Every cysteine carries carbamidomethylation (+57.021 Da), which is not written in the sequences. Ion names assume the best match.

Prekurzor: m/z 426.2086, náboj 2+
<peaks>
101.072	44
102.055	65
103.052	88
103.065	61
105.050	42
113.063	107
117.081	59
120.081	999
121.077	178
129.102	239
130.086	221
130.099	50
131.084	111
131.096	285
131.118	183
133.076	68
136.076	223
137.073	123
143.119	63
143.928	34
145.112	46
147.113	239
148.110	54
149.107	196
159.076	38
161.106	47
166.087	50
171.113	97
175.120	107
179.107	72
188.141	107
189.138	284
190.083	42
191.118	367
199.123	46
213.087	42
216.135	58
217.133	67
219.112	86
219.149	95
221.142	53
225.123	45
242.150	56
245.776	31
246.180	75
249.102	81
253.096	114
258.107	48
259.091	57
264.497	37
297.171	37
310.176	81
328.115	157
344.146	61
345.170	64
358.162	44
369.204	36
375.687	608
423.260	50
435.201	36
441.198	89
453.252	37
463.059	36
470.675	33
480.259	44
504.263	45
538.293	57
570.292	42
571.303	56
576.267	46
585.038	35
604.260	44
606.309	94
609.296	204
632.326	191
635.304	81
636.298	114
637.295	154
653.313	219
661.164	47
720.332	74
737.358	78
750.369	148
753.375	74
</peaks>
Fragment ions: y1 +K = 147.113 | y2 +Y = 310.176 | y3 +L = 423.260 | y4 +D = 538.293 | y5 +D = 653.313 | y6 +P = 750.369 | y6(2+) = 375.687 | y1-18 = 129.102 | y1-17 = 130.086 | y5-18 = 635.304 | a2 = 171.113 | int PDD = 328.115 | int DDL = 344.146 | int PDDL = 441.198 | int PDDLY = 604.260 | Y immonium = 136.076
Top hit: TPDDLYK
Chance of being right: 0.90
Molecular formula: C38H58N8O14; Explained intensity: 28%; Measured neutral mass: 850.403 Da

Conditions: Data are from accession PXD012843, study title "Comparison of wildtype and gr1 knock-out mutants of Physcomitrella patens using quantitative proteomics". Biological source: Physcomitrium patens. Sample conditions: material: protonema; treatment: low light; mixed genotypes: wild type background (plastid roGFP2 sensor line) and gr1 knockout. Protease used: trypsin. Fragmentation was carried out by HCD, with Q Exactive as the instrument.